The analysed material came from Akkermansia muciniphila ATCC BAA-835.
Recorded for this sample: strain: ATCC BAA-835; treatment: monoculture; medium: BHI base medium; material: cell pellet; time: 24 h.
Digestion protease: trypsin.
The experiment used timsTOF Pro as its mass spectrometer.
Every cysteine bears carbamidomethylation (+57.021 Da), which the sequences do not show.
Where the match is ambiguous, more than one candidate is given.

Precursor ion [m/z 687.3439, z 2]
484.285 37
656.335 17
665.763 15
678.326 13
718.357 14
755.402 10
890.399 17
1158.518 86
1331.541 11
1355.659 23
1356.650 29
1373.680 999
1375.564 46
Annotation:
718.36,y_6
890.40,y_8 +GD
484.29,b_4
656.34,b_6 +GD
755.40,b_7 +V
1373.68,precursor
Interpretation: RIVN(+0.98)GDVPESMR
Posterior probability: 0.85
Alternative assignments: none found
PTMs: deamidation on N4
Formula: C56H96N18O20S
Monoisotopic mass: 1372.6769 Da
Precursor mass error: -2.7 ppm
Bond coverage: 3 of 11
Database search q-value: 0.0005
From protein: Chaperone protein ClpB (clpB, B2UQD4)
Protein's organism: Akkermansia muciniphila
Order not fixed by the main ion series: R1-N4, G5-D6, P8-R12